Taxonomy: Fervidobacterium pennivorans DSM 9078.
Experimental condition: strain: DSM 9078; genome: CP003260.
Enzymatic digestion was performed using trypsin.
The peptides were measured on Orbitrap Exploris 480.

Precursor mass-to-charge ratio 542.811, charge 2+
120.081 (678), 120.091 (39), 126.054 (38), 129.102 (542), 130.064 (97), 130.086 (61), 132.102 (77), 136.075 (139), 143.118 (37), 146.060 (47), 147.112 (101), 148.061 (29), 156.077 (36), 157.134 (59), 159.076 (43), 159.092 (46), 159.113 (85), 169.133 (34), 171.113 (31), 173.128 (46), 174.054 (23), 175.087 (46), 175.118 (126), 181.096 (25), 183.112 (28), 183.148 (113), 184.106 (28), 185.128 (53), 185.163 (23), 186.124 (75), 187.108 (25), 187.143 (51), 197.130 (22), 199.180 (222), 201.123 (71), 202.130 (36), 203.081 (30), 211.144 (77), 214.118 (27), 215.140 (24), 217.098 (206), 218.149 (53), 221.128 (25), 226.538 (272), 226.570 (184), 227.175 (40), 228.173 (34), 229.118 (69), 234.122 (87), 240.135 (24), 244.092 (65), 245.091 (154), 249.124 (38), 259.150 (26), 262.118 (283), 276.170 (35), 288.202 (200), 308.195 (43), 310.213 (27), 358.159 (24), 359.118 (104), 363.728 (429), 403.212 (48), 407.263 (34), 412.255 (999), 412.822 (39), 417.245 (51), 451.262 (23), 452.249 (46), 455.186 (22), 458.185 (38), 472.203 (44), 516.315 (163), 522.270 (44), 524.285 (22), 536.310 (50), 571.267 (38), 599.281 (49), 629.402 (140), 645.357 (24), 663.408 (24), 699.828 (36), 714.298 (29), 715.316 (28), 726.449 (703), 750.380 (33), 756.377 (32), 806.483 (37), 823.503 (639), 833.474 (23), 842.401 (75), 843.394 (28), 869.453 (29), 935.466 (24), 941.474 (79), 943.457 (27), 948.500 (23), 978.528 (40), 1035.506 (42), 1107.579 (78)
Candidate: FNPPIVELR, probability 99%
Mods: none
Molecular formula: C51H81N13O13
Monoisotopic mass: 1083.6077 Da
Matched intensity: 53%
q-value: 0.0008
From protein: Dehydrogenase (Ferpe_2053, H9UF06)
Taxon: Fervidobacterium pennivorans
Precursor neutral mass: 1083.607 Da
Peak assignments: 175.118 y1 | 288.202 y2 | 417.245 y3 | 516.315 y4 | 629.402 y5 | 726.449 y6 | 363.728 y6^2+ | 823.503 y7 | 412.255 y7^2+ | 262.118 b2 | 806.483 y7-NH3 | 245.091 b2-NH3 | 234.122 a2 | 183.148 internal PI-CO | 201.123 internal VE-CO | 211.144 internal PI | 229.118 internal VE | 308.195 internal PPI | 310.213 internal PIV | 407.263 internal PPIV | 536.310 internal PPIVE | 120.081 F immonium